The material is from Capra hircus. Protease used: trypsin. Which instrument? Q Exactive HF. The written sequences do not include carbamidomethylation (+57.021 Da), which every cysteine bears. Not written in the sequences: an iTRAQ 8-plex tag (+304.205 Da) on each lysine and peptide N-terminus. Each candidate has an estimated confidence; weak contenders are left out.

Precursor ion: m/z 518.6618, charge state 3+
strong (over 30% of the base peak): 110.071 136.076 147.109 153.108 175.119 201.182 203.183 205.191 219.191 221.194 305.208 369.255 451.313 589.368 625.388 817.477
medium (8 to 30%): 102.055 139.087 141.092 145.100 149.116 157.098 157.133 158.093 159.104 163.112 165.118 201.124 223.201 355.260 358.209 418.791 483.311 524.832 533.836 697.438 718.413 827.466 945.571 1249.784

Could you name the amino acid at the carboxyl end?
Arginine, R.

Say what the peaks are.
mz,ion
175.119,y1
589.368,y5
718.413,y6
817.477,y7
369.255,b1++
418.791,b2++
483.311,b3++
533.836,b4++
158.093,y1-NH3
358.209,y3-NH3
524.832,b4-H2O++
1249.784,b6-NH3
625.388,b6-NH3++
102.055,immonium E

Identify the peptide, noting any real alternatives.
KVETLSLR 0.99

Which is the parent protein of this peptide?
Microtubule actin crosslinking factor 1 (A0A8C2SJQ8), residues 2455 to 2462; it is shared, with other genes numbering 7.

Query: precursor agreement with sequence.
The calculated m/z comes out at 518.6660, for an error of -8.1 ppm.